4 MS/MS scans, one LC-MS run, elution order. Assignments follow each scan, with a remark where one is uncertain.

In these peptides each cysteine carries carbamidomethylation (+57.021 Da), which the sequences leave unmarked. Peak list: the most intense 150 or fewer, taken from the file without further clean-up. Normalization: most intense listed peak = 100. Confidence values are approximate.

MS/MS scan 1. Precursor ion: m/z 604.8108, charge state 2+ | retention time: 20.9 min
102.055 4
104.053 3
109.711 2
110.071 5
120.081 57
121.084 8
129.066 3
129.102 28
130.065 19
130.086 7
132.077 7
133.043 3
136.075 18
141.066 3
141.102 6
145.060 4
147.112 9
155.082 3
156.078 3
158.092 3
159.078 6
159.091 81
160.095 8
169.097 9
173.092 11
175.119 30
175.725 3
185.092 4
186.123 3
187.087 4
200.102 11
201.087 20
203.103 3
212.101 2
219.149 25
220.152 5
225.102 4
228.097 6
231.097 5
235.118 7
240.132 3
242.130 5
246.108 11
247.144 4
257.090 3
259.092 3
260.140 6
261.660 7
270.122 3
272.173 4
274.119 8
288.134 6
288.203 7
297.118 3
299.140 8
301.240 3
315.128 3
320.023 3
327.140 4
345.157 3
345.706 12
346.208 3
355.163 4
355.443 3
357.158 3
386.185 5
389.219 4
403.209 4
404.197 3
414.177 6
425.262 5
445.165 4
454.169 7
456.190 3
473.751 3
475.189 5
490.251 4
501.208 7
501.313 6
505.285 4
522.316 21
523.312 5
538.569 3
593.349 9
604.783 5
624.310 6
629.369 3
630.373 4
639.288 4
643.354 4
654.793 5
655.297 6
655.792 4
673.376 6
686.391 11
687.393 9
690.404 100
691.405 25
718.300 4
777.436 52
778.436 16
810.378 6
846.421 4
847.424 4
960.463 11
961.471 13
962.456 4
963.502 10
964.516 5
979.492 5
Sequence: SGTWSPAPHIR
P(correct): 99%
Could also be: none
Molecular formula: C54H81N17O15 | Mass error: -2.3 ppm | Share of listed intensity explained: 50% | Protein: C3/C5 convertase (LOC106602980, A0A1S3RH23) | Species: Salmo salar | Stretches of unproven order: S1-G2
What each peak is: 110.071 Imm-H, 141.066 GT-H2O internal, 141.102 PA-CO internal, 145.060 b2+, 158.092 y1-NH3+, 159.078 GT internal, 159.091 Imm-W, 160.095 Imm-W isotope, 169.097 PA internal, 175.119 y1+, 185.092 SP internal, 228.097 b3-H2O+, 235.118 PH internal, 246.108 b3+, 260.140 TW-CO internal, 270.122 TW-H2O internal, 274.119 WS internal, 288.134 TW internal, 288.203 y2+, 345.157 GTW internal, 345.706 y6++, 346.208 y6++ isotope, 389.219 y7++, 403.209 PAPH internal, 414.177 b4-H2O+, 425.262 y3+, 473.751 y8-NH3++, 501.208 b5-H2O+, 505.285 y4-NH3+, 522.316 y4+, 593.349 y5+, 673.376 y6-NH3+, 690.404 y6+, 691.405 y6+ isotope, 777.436 y7+, 778.436 y7+ isotope

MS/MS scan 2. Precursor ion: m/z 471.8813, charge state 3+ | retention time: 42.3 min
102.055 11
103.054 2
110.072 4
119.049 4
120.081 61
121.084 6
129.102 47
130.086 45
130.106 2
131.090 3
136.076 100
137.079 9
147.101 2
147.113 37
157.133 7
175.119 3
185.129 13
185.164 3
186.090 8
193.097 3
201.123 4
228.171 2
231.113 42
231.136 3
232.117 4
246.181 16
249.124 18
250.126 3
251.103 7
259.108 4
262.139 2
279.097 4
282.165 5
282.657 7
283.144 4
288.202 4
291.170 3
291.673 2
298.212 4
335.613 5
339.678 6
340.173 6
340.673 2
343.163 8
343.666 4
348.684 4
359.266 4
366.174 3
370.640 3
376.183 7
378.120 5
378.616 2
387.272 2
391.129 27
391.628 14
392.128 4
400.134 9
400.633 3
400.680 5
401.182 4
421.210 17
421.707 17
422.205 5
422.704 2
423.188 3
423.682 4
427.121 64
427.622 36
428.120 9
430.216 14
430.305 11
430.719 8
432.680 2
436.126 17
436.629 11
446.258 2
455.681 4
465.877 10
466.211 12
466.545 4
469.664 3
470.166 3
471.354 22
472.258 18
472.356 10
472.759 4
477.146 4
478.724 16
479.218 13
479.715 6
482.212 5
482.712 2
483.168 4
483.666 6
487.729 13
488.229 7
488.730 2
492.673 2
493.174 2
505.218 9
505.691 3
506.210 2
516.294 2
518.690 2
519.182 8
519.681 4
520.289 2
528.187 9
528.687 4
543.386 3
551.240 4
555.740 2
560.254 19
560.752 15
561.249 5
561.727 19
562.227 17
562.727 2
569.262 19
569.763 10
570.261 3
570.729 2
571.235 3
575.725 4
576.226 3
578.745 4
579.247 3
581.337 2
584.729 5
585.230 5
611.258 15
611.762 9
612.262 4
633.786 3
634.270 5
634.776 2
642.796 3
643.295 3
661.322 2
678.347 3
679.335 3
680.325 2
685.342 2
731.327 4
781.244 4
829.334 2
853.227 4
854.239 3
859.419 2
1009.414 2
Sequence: EFYDYDIALVK and a potassium ion in place of a proton (+37.956 Da), position not fixed by the fragments
P(correct): 90%
Could also be: none
Protein: C3/C5 convertase (si:ch1073-280e3.1, A0A1S3NRD5) | Species: Salmo salar
What each peak is: 102.055 a1+, 120.081 Imm-F, 121.084 Imm-F isotope, 129.102 y1-H2O+, 130.086 y1-NH3+, 130.106 y1-H2O+ isotope, 131.090 y1-NH3+ isotope, 136.076 Imm-Y, 137.079 Imm-Y isotope, 147.113 y1+, 157.133 IA-CO internal, 185.129 IA internal, 228.171 y2-H2O+, 246.181 y2+, 249.124 a2+, 250.126 a2+ isotope, 251.103 YD-CO internal, 259.108 b2-H2O+, 279.097 YD internal, 298.212 IAL internal, 339.678 y6-H2O++, 340.173 y6-NH3++, 340.673 y6-NH3++ isotope, 348.684 y6++, 359.266 y3+, 421.210 y7-H2O++, 421.707 y7-NH3++, 422.205 y7-NH3++ isotope, 422.704 y7-NH3++ 2nd isotope, 430.216 y7++, 430.305 y4+, 430.719 y7++ isotope, 465.877 prec-H2O+++, 466.211 prec-NH3+++, 466.545 prec-NH3+++ isotope, 478.724 y8-H2O++, 479.218 y8-NH3++, 487.729 y8++, 488.229 y8++ isotope, 488.730 y8++ 2nd isotope, 543.386 y5+, 560.254 y9-H2O++, 560.752 y9-H2O++ isotope, 561.249 y9-H2O++ 2nd isotope, 569.262 y9++, 569.763 y9++ isotope, 570.261 y9++ 2nd isotope, 633.786 y10-H2O++, 642.796 y10++, 643.295 y10++ isotope, 678.347 y6-H2O+, 679.335 y6-NH3+, 853.227 b6-H2O+, 859.419 y7+

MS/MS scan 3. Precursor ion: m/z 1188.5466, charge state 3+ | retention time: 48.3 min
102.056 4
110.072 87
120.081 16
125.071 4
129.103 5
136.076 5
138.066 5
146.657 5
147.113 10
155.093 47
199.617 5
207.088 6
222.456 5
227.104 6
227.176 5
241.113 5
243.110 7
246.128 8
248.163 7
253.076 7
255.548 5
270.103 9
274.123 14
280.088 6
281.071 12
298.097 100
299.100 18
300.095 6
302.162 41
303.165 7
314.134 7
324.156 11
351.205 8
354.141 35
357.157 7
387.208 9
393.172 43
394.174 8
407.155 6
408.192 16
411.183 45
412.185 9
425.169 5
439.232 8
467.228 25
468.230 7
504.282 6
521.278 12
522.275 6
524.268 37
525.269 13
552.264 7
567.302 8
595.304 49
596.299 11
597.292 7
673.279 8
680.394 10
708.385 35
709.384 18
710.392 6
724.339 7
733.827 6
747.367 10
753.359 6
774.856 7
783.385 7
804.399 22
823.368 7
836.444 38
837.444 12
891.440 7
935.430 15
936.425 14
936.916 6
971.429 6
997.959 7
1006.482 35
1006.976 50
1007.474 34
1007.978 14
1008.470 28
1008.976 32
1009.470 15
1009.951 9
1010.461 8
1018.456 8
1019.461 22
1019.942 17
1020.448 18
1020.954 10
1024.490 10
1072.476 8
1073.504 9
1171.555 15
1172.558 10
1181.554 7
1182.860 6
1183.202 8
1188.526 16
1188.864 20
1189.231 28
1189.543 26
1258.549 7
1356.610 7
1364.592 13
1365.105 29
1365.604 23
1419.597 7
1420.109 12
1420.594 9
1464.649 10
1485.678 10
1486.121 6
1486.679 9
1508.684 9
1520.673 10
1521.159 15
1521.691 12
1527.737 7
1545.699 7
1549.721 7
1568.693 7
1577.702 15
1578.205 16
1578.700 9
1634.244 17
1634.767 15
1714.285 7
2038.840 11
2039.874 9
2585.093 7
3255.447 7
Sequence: HCILAIQPDTEFTPPELDASSFHMGPELCTK, carrying a sodium ion in place of a proton (+21.982 Da) at an undetermined site
P(correct): 90%
Could also be: none
What each peak is: 102.056 Imm-E, 110.072 Imm-H, 120.081 Imm-F, 129.103 y1-H2O+, 147.113 y1+, 227.104 PE internal, 227.176 IL internal, 246.128 CI-CO internal, 248.163 y2+, 270.103 a2+, 274.123 CI internal, 280.088 b2-H2O+, 298.097 b2+, 299.100 E(na)F internal, 314.134 PDT internal, 324.156 PPE internal, 387.208 CIL internal, 393.172 b3-H2O+, 394.174 b3-H2O+ isotope, 408.192 y3+, 411.183 b3+, 412.185 b3+ isotope, 521.278 y4+, 524.268 b4+, 525.269 b4+ isotope, 552.264 PPELD internal, 595.304 b5+, 680.394 a6+, 708.385 b6+, 709.384 b6+ isotope, 710.392 b6+ 2nd isotope, 724.339 b12++, 747.367 y6+, 774.856 b13++, 804.399 y7+, 836.444 b7+, 837.444 b7+ isotope, 935.430 y8+, 936.425 y8+ isotope, 1072.476 y9+, 1182.860 prec-NH3+++, 1183.202 prec-NH3+++ isotope, 1258.549 y22++, 1364.592 y24++, 1365.105 y24++ isotope, 1365.604 y24++ 2nd isotope, 1419.597 y25-H2O++, 1420.109 y25-H2O++ isotope, 1464.649 y13+, 1520.673 y27++, 1568.693 y28-NH3++

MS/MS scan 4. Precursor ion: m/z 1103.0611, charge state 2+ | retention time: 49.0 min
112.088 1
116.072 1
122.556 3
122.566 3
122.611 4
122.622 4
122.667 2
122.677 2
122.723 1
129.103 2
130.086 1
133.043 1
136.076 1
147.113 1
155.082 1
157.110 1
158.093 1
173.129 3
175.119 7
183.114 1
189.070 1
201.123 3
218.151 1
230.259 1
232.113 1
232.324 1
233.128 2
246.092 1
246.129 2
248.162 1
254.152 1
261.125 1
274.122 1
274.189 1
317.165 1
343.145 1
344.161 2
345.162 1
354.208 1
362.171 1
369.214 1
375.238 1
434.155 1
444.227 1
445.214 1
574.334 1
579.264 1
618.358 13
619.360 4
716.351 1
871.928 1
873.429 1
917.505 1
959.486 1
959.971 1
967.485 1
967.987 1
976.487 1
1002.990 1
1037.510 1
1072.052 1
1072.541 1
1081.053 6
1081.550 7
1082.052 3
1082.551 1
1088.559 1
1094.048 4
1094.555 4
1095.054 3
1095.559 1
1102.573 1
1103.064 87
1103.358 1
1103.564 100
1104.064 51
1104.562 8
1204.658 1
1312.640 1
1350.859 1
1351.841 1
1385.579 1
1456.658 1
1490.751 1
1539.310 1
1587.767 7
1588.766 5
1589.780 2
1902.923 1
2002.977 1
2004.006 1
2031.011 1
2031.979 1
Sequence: SLAPYTTVFGTQLADATATVR plus a sodium ion in place of a proton (+21.982 Da), site not determined
P(correct): 35%
Could also be: none
What each peak is: 112.088 Imm-R-NH3, 136.076 Imm-Y, 157.110 y1-H2O+, 158.093 y1-NH3+, 173.129 a2+, 175.119 y1+, 183.114 b2-H2O+, 201.123 b2+, 233.128 PY-CO internal, 254.152 b3-H2O+, 261.125 PY internal, 274.189 y2+, 344.161 PYT-H2O internal, 362.171 PYT internal, 369.214 b4+, 375.238 y3+, 618.358 y6+, 619.360 y6+ isotope, 716.351 b7-H2O+, 967.485 y18++, 967.987 y18++ isotope, 1002.990 y19++, 1094.048 prec-H2O++, 1094.555 prec-H2O++ isotope, 1095.054 prec-H2O++ 2nd isotope, 1095.559 prec-H2O++ 3rd isotope, 1103.064 prec++, 1103.564 prec++ isotope, 1104.064 prec++ 2nd isotope, 1104.562 prec++ 3rd isotope, 1587.767 b15+, 1588.766 b15+ isotope, 1589.780 b15+ 2nd isotope, 2031.011 b20+

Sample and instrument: Sample species: Salmo salar. Experimental condition: material: blood serum. Cleaved with trypsin. Tandem mass spectra were obtained on Q Exactive by means of HCD fragmentation.